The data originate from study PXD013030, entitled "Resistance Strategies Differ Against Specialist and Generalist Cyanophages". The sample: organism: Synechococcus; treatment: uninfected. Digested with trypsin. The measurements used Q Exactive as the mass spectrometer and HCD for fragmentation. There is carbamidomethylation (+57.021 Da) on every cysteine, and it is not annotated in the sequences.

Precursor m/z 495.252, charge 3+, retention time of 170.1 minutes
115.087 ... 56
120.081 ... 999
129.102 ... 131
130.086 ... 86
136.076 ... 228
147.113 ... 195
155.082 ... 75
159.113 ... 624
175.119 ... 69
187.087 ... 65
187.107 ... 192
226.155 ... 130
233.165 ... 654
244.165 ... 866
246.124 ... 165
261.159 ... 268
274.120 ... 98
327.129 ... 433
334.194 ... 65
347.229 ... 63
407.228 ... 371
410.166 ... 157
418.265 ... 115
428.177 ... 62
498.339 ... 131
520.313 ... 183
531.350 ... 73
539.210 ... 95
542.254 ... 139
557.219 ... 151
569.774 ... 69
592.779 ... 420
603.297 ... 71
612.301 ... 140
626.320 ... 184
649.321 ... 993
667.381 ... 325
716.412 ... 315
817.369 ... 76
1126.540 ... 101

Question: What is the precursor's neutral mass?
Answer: 1482.734 Da, which is the difference m/z − 1.00728 multiplied by 3.

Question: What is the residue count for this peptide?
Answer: A total of 13 residues.

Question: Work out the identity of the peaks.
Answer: 147.113 (y1+ +K), 244.165 (y2+ +P), 407.228 (y3+ +Y), 520.313 (y4+ +L), 667.381 (y5+ +F), 334.194 (y5++), 1126.540 (y10+), 612.301 (y11++ +P), 261.159 (b2+ +IF), 817.369 (b8+), 129.102 (y1-H2O+), 130.086 (y1-NH3+), 226.155 (y2-H2O+), 603.297 (y11-H2O++), 233.165 (a2+), 155.082 (int. PG), 327.129 (int. PGGD), 428.177 (int. PGGDT), 557.219 (int. PGGDTE), 120.081 (imm. F), 136.076 (imm. Y)

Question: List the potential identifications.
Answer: IFPGGDTEFLYPK, 99%

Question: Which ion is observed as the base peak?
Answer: The peak at m/z 120.081 is the ion imm. F, which here means the immonium ion of phenylalanine.

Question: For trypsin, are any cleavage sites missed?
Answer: Count: 0.

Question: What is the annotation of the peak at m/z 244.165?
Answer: The peak at m/z 244.165 is assigned to y2+, which represents the last 2 residues (PK), charge 1+.